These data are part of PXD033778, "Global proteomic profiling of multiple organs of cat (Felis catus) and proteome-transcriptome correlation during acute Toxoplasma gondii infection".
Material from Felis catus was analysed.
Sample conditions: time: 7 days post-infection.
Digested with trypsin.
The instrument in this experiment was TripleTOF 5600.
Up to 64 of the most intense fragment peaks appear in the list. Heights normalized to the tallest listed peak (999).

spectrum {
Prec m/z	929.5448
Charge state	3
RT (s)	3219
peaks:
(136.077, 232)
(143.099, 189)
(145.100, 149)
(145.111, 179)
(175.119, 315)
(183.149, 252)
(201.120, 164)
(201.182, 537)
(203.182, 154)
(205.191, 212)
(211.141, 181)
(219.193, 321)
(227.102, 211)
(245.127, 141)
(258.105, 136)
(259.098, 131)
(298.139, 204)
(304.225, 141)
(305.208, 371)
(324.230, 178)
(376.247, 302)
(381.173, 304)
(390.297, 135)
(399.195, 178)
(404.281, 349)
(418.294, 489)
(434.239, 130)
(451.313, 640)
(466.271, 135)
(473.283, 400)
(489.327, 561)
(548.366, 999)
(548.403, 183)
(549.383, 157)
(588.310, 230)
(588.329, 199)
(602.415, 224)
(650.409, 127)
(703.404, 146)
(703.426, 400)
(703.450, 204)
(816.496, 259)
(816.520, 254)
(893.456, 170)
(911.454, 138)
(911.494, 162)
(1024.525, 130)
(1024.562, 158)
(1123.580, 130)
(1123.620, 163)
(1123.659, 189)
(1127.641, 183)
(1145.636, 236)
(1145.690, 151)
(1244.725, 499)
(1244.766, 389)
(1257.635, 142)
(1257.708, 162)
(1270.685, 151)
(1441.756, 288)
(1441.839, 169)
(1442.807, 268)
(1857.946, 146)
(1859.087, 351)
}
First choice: [+304.2054]-ALVDILSEVPEATLQEILPK[+304.2054], 90%
Formula: C113[13C]14H216N28[15N]2O38
Explained intensity: 29%
Fragment assignments:
298.139	int(PEA)
305.208	cleaved tag
376.247	b1
451.313	y1
489.327	b2
548.366	y2
703.426	b4
816.520	b5
1127.641	b8-H2O
1145.690	b8
1244.725	b9